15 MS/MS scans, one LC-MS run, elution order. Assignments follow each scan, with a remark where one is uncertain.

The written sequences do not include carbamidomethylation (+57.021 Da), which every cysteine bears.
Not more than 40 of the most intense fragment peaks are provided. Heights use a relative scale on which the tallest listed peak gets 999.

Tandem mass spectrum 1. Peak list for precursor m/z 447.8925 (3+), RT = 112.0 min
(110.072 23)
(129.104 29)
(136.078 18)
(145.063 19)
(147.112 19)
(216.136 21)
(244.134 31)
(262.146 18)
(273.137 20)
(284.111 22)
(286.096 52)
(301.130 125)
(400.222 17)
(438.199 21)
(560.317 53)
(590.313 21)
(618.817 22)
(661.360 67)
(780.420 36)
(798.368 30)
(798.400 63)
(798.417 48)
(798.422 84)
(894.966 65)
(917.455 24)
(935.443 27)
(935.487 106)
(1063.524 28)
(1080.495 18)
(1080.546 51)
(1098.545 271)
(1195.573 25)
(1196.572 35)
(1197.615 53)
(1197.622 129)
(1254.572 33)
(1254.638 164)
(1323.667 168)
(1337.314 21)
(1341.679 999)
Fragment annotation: 110.072 imm H | 129.104 y1-H2O | 136.078 imm Y | 145.063 b2 | 147.112 y1 | 216.136 a3 | 244.134 b3 | 262.146 y2 | 400.222 internal-TGLQ | 438.199 internal-YHH | 560.317 y5 | 590.313 y10-H2O 2+ | 618.817 y11-H2O 2+ | 661.360 y6 | 780.420 y7-H2O | 798.417 y7 | 917.455 y8-H2O | 935.487 y8 | 1063.524 b10-NH3 | 1080.546 b10 | 1098.545 y9 | 1195.573 b11 | 1196.572 b11 iso1 | 1197.615 y10 | 1254.638 y11 | 1341.679 precursor
First choice: SGVYHHTGLQDK [firm]

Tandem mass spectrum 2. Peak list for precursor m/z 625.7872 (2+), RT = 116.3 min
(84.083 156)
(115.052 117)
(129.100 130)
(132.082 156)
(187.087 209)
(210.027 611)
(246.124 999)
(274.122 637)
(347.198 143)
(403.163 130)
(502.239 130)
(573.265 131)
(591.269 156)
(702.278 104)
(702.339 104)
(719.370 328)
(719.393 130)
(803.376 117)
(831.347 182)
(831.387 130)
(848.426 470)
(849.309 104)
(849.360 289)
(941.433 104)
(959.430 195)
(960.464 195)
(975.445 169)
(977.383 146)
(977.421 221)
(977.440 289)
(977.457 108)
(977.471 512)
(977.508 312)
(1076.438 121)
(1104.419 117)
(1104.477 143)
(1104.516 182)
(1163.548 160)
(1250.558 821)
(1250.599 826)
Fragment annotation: 84.083 imm K-NH3 | 246.124 a2 | 274.122 b2 | 347.198 y3 | 403.163 b3 | 502.239 internal-EESR | 573.265 y9-H2O 2+ | 702.339 y6-NH3 | 719.370 y6 | 831.387 y7-NH3 | 848.426 y7 | 960.464 y8-NH3 | 975.445 b8 | 977.457 y8 | 1104.477 b9 | 1163.548 y9
First choice: SWEESREAEK [firm]

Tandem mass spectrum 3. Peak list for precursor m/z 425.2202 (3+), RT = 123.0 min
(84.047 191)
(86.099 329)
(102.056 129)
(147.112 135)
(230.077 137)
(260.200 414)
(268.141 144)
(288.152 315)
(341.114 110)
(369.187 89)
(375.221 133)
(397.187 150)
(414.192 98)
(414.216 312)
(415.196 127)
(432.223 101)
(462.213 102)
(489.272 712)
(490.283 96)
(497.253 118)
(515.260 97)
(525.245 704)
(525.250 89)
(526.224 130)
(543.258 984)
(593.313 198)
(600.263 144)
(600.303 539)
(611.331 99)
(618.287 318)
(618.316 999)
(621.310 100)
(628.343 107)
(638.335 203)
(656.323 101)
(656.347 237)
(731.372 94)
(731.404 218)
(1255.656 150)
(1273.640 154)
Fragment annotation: 84.047 imm E-H2O | 86.099 imm L/I | 102.056 a1 | 147.112 y1 | 230.077 internal-ND | 260.200 y2 | 268.141 b2-H2O | 375.221 y3 | 397.187 b3-H2O | 414.216 internal-REQ | 415.196 b3 | 489.272 y4 | 490.283 y4 iso1 | 515.260 a4 | 525.245 b4-H2O | 526.224 b4-NH3 | 543.258 b4 | 600.303 y5-H2O | 618.316 y5 | 628.343 a5 | 638.335 b5-H2O | 656.347 b5 | 731.404 y6 | 1273.640 precursor
First choice: EREQLENDIK [firm]

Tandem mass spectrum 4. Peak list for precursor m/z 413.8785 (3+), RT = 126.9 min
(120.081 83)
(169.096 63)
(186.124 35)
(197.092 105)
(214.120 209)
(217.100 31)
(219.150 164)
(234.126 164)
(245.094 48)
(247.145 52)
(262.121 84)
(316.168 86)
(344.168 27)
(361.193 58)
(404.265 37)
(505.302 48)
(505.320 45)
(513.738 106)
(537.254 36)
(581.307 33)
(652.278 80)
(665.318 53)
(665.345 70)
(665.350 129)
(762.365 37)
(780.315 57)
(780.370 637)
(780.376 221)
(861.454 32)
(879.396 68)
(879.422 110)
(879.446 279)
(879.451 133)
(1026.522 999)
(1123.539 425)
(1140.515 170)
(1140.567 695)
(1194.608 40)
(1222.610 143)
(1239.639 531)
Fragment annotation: 120.081 imm F | 186.124 a2 | 197.092 b2-NH3 | 214.120 b2 | 219.150 internal-FV-CO | 234.126 internal-NF-CO | 247.145 internal-FV | 262.121 internal-NF | 344.168 b3-NH3 | 361.193 b3 | 404.265 y3 | 505.302 y4 | 665.345 y5 | 762.365 y6-H2O | 780.370 y6 | 861.454 y7-H2O | 879.446 y7 | 1026.522 y8 | 1123.539 y9-NH3 | 1140.567 y9 | 1239.639 precursor
First choice: VNFVDCTTRK [firm]

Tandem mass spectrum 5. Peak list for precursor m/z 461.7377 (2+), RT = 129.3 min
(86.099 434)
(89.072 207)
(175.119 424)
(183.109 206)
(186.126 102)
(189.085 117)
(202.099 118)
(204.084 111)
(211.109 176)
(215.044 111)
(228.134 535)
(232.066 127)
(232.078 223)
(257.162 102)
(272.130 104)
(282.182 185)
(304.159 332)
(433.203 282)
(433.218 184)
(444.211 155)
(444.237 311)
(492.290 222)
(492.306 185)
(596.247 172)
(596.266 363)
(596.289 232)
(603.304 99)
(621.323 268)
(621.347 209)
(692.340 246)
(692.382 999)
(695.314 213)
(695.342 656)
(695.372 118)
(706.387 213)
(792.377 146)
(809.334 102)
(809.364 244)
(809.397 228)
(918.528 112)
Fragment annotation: 175.119 y1 | 211.109 b2-NH3 | 228.134 b2 | 304.159 y2 | 433.203 y3 | 596.266 y4 | 695.342 y5
First choice: LNVYEER [firm]

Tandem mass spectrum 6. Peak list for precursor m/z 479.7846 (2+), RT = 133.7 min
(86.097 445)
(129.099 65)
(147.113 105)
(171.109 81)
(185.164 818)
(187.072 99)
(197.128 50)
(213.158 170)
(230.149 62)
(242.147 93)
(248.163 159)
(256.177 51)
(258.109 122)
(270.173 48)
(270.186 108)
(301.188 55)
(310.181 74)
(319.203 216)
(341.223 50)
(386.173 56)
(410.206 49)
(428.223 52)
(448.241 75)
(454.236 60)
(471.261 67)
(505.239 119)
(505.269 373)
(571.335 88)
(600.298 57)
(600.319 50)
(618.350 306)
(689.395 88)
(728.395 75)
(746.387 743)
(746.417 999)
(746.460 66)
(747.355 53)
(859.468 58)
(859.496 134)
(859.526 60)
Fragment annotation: 86.097 imm L/I | 147.113 y1 | 185.164 a2 | 187.072 internal-GE | 213.158 b2 | 230.149 y2-H2O | 248.163 y2 | 258.109 internal-GEA | 270.186 b3 | 301.188 y3-H2O | 319.203 y3 | 341.223 b4 | 448.241 y4 | 471.261 precursor-NH3 2+ | 505.269 y5 | 618.350 y6 | 689.395 y7 | 728.395 y8-H2O | 746.417 y8 | 859.496 y9
First choice: VLGAIGEATK [firm]

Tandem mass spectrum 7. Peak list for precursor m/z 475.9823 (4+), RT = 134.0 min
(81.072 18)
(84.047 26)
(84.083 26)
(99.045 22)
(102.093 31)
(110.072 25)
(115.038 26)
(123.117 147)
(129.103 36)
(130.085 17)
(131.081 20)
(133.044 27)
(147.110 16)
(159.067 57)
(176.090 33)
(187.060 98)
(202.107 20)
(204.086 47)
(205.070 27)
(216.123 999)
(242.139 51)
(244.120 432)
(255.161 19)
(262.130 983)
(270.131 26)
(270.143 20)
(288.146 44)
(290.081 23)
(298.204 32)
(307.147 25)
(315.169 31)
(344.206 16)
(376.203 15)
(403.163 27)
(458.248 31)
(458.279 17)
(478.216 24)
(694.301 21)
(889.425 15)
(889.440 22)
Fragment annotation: 84.047 imm Q-NH3 | 84.083 imm K-NH3 | 110.072 imm H | 129.103 y1-H2O | 130.085 y1-NH3 | 131.081 a2 | 133.044 imm C(cam) | 147.110 y1 | 315.169 b4 | 889.425 y8
First choice: SAVGVQNCPVHTDGNFAK [tentative]

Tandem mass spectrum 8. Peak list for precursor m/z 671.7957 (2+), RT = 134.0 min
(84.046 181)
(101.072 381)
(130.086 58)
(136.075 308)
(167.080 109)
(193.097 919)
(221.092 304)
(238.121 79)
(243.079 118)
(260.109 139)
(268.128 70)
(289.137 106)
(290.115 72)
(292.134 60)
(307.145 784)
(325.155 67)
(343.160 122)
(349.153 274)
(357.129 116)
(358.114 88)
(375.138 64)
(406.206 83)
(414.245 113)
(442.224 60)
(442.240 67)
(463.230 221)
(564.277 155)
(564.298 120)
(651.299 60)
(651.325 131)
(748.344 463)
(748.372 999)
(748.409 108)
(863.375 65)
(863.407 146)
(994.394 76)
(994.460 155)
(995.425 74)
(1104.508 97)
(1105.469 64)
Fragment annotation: 84.046 imm Q-NH3 | 101.072 imm Q | 130.086 y1-NH3 | 136.075 imm Y | 193.097 a2 | 221.092 b2 | 260.109 internal-QM | 289.137 y2-H2O | 290.115 y2-NH3 | 292.134 internal-YQ | 307.145 y2 | 343.160 internal-PSTG | 349.153 b3 | 375.138 internal-QMD | 406.206 y3 | 463.230 y4 | 564.277 y5 | 651.325 y6 | 748.372 y7 | 863.407 y8 | 994.460 y9 | 1104.508 y10-H2O | 1105.469 y10-NH3
First choice: GYQMDPSTGVCK [firm]

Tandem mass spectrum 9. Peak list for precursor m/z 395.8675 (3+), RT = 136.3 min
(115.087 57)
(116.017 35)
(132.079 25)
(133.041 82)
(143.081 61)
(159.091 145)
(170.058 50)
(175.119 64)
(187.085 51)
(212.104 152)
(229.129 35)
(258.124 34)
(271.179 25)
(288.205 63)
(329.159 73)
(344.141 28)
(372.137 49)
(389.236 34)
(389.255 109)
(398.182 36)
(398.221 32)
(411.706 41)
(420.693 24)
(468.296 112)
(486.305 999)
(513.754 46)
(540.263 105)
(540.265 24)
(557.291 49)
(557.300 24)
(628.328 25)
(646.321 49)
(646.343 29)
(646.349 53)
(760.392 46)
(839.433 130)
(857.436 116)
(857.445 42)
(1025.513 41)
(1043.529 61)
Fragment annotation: 115.087 a2 | 133.041 imm C(cam) | 143.081 b2 | 159.091 imm W | 175.119 y1 | 212.104 internal-PN | 258.124 internal-AW | 271.179 y2-NH3 | 288.205 y2 | 329.159 b3 | 372.137 internal-PNC | 389.255 y3 | 398.182 internal-WPN | 420.693 y7-NH3 2+ | 468.296 y4-H2O | 486.305 y4 | 513.754 y8-NH3 2+ | 540.263 b5 | 628.328 y5-H2O | 646.343 y5 | 760.392 y6 | 839.433 y7-H2O | 857.436 y7 | 1025.513 y8-H2O | 1043.529 y8
First choice: AAWPNCPTIR [firm]

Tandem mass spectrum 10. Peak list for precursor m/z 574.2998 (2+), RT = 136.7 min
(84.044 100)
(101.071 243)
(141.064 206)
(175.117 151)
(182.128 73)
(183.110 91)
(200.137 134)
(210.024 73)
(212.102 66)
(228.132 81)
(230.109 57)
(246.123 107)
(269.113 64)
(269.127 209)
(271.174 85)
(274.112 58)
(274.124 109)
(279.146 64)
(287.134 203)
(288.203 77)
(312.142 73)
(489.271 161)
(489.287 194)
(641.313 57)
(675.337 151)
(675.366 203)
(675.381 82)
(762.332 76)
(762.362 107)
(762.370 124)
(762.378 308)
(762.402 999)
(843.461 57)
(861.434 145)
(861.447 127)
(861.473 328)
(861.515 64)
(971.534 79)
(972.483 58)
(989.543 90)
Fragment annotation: 84.044 imm Q-NH3 | 101.071 imm Q | 141.064 b2-H2O | 175.117 y1 | 269.127 b3-H2O | 271.174 y2-NH3 | 287.134 b3 | 288.203 y2 | 489.271 y4 | 641.313 b6-H2O | 675.366 y5 | 762.378 y6 | 843.461 y7-H2O | 861.447 y7 | 971.534 y8-H2O | 972.483 y8-NH3 | 989.543 y8
First choice: GTQVSWSNLR [firm]

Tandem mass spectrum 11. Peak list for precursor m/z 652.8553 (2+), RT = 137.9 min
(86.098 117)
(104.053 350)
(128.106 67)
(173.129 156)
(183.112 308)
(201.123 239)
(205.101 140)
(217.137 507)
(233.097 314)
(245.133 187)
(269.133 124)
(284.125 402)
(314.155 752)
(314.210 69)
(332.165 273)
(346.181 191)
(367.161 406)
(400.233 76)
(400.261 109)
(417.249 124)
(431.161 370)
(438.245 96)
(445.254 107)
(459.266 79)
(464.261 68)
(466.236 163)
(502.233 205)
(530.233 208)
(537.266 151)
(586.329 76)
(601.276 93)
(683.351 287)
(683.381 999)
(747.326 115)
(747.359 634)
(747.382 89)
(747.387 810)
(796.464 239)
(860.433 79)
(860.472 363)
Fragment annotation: 86.098 imm L/I | 104.053 imm M | 173.129 a2 | 183.112 b2-H2O | 201.123 b2 | 284.125 internal-PGE | 314.155 b3-H2O | 332.165 b3 | 346.181 internal-TMI | 400.261 y4-CH4SO | 431.161 internal-PGEM(ox) | 445.254 b4 | 459.266 internal-TMIL | 464.261 y4 | 530.233 internal-PGEM(ox)V | 586.329 y6-CH4SO | 601.276 internal-PGEM(ox)VA | 683.381 y7-CH4SO | 747.359 y7 | 796.464 y8-CH4SO | 860.472 y8
First choice: VTMILPGEM(ox)VAK [good]

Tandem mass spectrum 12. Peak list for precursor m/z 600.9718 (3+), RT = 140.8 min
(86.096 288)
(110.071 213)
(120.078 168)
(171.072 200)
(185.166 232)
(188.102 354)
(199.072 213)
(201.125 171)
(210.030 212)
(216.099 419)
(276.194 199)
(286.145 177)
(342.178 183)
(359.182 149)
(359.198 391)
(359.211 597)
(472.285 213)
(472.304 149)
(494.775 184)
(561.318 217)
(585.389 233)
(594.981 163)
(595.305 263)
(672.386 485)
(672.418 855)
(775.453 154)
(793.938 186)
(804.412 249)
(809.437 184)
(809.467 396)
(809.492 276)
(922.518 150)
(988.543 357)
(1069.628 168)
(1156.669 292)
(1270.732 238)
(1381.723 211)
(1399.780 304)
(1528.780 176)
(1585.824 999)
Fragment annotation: 86.096 imm L/I | 110.071 imm H | 120.078 imm F | 188.102 a2 | 199.072 b2-NH3 | 201.125 internal-SL | 216.099 b2 | 342.178 y3-NH3 | 359.198 y3 | 472.285 y4 | 585.389 y5 | 594.981 precursor-H2O 3+ | 595.305 precursor-NH3 3+ | 672.418 y6 | 809.467 y7 | 922.518 y8 | 1069.628 y9 | 1156.669 y10 | 1270.732 y11 | 1381.723 y12-H2O | 1399.780 y12 | 1528.780 y13 | 1585.824 y14
First choice: NTGEENSFLHSLLPSR [firm]

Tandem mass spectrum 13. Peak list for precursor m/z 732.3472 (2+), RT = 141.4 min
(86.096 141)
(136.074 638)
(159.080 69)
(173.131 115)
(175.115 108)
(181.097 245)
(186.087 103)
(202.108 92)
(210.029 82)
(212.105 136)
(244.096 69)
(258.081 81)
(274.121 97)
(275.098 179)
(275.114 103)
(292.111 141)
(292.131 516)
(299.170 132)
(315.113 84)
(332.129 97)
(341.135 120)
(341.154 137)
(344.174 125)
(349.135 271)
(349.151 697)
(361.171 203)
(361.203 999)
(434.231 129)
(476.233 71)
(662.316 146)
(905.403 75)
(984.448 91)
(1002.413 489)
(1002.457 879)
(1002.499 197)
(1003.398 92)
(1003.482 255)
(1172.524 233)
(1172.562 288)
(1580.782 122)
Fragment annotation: 86.096 imm L/I | 136.074 imm Y | 186.087 internal-QG | 212.105 internal-PN | 244.096 internal-NE | 274.121 b2-H2O | 292.131 b2 | 299.170 internal-QGL | 332.129 b3-NH3 | 341.154 internal-PNE | 344.174 y2-NH3 | 349.151 b3 | 361.203 y2 | 476.233 y3 | 662.316 y4 | 905.403 y6 | 984.448 y7-H2O | 1002.457 y7 | 1172.562 y9
First choice: YQGLPNEWDWR [firm]

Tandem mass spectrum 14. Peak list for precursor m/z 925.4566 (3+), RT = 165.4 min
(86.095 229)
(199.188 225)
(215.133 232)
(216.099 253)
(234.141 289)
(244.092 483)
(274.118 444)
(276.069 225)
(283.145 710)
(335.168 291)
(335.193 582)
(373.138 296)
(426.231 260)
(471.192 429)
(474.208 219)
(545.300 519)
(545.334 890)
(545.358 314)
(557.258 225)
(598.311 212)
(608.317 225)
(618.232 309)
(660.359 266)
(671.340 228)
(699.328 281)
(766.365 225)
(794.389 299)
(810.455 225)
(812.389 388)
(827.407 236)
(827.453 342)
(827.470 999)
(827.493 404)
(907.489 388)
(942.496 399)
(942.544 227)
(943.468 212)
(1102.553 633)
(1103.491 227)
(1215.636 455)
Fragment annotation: 86.095 imm L/I | 199.188 a2 | 216.099 internal-NT | 234.141 y2 | 244.092 internal-DQ | 274.118 internal-SW | 276.069 internal-CD | 283.145 internal-PAN | 335.193 y3 | 373.138 internal-DQE | 545.334 y5 | 608.317 y11 2+ | 794.389 y14 2+ | 810.455 y8-NH3 | 812.389 b7-NH3 | 827.470 y8 | 942.496 b8 | 1102.553 y10 | 1215.636 y11
First choice: LLNTNSWISSADQELCDPANPITSK [good]

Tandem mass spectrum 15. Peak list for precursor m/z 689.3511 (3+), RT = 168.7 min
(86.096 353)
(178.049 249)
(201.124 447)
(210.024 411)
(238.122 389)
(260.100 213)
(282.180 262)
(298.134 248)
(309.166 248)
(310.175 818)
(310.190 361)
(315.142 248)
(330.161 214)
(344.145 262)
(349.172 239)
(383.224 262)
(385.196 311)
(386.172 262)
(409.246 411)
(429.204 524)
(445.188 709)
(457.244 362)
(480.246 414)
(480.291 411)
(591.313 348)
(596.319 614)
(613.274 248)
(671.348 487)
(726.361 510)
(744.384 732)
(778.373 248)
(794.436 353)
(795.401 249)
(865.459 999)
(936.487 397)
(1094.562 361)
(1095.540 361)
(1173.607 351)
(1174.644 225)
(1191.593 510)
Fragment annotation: 86.096 imm L/I | 201.124 b2 | 282.180 b3-H2O | 310.175 y2 | 315.142 internal-WQ | 330.161 internal-TDL | 344.145 internal-DLD | 383.224 b4-H2O | 409.246 y3 | 445.188 internal-TDLD | 480.291 y4 | 591.313 y5-NH3 | 596.319 y11 2+ | 726.361 b7-H2O | 744.384 b7 | 794.436 y6 | 865.459 y7 | 936.487 y8 | 1094.562 y10 | 1173.607 y11-H2O | 1191.593 y11
First choice: LSVTDLDMPGTAAWQAVYK [firm]

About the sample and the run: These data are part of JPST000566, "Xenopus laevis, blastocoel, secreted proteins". The analysed material came from Xenopus laevis. Proteome analysis of blastocoel fluid from Xenopus laevis embryos to identify secreted proteins, using sensitive nanoLC-MS/MS with miniaturized spray columns. NanoLC-MS/MS with miniaturized spray columns on Orbitrap Fusion Lumos, TripleTOF 5600 or Q Exactive. The enzyme used for digestion was trypsin.